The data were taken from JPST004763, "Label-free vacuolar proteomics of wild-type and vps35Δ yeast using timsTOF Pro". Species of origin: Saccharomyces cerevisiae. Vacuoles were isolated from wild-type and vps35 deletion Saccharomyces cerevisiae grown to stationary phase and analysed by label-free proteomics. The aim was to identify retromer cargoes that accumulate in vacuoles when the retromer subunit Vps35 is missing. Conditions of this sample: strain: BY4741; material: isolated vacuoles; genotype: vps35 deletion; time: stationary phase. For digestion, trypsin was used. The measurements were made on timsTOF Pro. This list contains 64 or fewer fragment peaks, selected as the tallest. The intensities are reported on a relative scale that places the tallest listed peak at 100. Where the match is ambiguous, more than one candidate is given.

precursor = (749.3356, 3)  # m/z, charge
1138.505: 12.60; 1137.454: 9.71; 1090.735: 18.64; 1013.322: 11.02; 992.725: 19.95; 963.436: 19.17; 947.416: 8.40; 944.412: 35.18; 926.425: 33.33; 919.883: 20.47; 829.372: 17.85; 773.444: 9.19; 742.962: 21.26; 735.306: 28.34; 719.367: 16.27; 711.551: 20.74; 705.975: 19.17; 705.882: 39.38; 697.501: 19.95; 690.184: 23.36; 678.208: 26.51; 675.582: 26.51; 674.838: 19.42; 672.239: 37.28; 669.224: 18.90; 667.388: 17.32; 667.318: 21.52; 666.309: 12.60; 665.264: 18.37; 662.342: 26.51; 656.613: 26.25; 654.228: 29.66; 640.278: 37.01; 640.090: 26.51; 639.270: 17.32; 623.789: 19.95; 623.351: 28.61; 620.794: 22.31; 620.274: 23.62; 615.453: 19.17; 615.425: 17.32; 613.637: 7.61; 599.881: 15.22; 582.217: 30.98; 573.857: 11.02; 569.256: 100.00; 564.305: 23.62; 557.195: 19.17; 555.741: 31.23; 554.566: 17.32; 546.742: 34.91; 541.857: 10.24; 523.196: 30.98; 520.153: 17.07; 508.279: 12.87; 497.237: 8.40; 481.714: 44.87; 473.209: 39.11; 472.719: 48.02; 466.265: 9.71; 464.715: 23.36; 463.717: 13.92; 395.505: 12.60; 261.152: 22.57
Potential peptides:
1. DRDYPVESFPDPYPC[Carbamidomethyl]FNK (prob. 60%)
Precursor neutral mass: 2244.985 Da
Fragment annotation: 261.15 (y2), 473.21 (b8-NH3^2+), 481.71 (b8^2+), 546.74 (b9-NH3^2+), 569.26 (y9^2+), 919.88 (b15^2+), 944.41 (b8-H2O)